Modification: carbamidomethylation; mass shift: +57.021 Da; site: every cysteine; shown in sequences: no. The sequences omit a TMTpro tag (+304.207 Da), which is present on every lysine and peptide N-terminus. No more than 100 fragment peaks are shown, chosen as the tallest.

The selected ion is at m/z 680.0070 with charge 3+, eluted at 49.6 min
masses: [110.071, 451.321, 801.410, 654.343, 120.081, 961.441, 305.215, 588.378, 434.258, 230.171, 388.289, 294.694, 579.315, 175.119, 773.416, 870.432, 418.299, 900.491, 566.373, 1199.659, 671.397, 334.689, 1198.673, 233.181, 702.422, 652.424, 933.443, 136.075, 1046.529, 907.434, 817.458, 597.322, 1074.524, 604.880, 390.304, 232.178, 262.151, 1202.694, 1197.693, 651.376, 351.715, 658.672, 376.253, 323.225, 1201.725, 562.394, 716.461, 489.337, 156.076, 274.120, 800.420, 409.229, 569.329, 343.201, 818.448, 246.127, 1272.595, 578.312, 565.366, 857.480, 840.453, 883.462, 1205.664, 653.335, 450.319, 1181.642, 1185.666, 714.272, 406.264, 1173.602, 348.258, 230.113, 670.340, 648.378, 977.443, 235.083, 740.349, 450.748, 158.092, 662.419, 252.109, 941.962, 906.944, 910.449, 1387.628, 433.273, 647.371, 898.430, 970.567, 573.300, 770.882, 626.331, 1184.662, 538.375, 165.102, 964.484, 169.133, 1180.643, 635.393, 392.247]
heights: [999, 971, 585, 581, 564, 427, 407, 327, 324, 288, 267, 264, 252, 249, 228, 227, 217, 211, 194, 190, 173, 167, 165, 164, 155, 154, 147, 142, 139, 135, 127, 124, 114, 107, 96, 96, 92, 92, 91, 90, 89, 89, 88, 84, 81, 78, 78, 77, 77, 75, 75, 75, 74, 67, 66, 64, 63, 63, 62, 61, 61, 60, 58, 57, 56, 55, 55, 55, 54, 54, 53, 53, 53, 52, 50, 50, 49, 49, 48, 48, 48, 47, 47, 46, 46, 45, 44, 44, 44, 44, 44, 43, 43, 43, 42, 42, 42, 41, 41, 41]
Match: EYGFCIM(ox)DNHK
Confidence: 0.99
Not ruled out: none found
Mods: oxidation on M7; Intensity explained: 57%; Bonds covered: 10 of 10; Source protein: DNA topoisomerase 1 (TOP1, P11387); Measured neutral mass: 2036.999 Da
Assigned peaks: 451.321 -> y1 | 588.378 -> y2 | 294.694 -> y2++ | 702.422 -> y3 | 351.715 -> y3++ | 409.229 -> y4++ | 964.484 -> y5 | 434.258 -> b1 | 597.322 -> b2 | 654.343 -> b3 | 801.410 -> b4 | 961.441 -> b5 | 1074.524 -> b6 | 343.201 -> y3-NH3++ | 800.420 -> y4-NH3 | 900.491 -> y5-CH4SO | 1173.602 -> y7-CH4SO | 579.315 -> b2-H2O | 1272.595 -> b8-CH4SO | 406.264 -> a1 | 569.329 -> a2 | 773.416 -> a4 | 933.443 -> a5 | 1046.529 -> a6 | 658.672 -> p-CH4SO+++ | 246.127 -> int(CI-CO) | 252.109 -> int(NH) | 274.120 -> int(CI) | 110.071 -> Imm-H | 120.081 -> Imm-F | 136.075 -> Imm-Y | 305.215 -> cleaved tag

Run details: The sample material stems from Homo sapiens. Sample details: material: cells. Digested with trypsin. Tandem mass spectra were obtained by HCD.